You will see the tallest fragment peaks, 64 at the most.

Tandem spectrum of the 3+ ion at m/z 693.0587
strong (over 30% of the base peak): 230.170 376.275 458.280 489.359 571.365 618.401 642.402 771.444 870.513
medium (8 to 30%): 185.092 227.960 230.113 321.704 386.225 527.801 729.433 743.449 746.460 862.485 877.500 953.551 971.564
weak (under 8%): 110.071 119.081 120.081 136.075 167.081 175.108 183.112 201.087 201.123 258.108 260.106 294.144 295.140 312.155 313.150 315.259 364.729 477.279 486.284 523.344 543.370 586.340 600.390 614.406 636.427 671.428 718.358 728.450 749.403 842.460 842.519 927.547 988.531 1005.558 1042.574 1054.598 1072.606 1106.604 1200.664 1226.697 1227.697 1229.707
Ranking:
- [TMT6plex]-K[Succinyl]LAEVTTQMQEIK[TMT6plex]: 0.90
Modified residues: a TMT 6/10/11-plex tag on the N-terminus, succinylation on K1 and a TMT 6/10/11-plex tag on K13 | Calculated mass: 2076.1542 Da | Precursor mass error: +0.0 ppm | Explained intensity: 83% | Order taken from the database: none
Annotated peaks: internal VT-H2O = 183.112 | internal AE = 201.087 | internal VT = 201.123 | internal TQ = 230.113 | tag ion = 230.170 | internal QE = 258.108 | internal QM = 260.106 | b3(2+) = 321.704 | y4-H2O(2+) = 364.729 | y1 = 376.275 | b4(2+) = 386.225 | b1 = 458.280 | b6-H2O(2+) = 477.279 | b6(2+) = 486.284 | y2 = 489.359 | b7-H2O(2+) = 527.801 | a2 = 543.370 | b2 = 571.365 | y3-H2O = 600.390 | a3 = 614.406 | y3 = 618.401 | b3 = 642.402 | y4-H2O = 728.450 | y4-NH3 = 729.433 | a4 = 743.449 | y4 = 746.460 | b4 = 771.444 | a5 = 842.519 | b5 = 870.513 | y5 = 877.500 | b6-H2O = 953.551 | b6 = 971.564 | y6-NH3 = 988.531 | y6 = 1005.558 | b7-H2O = 1054.598 | b7 = 1072.606 | y7 = 1106.604 | b8 = 1200.664

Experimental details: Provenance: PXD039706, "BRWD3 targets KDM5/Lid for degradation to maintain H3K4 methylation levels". Sample source (organism): Drosophila melanogaster. Recorded for this sample: material: embryos; time: 18-24 h after egg laying; extract: anti-HA immunoprecipitation; mixed conditions: BRWD3-HA IP and Oregon-R control IP, 3 replicates each. Digestion of the proteins employed trypsin. MS/MS on Orbitrap Fusion, fragmentation by HCD.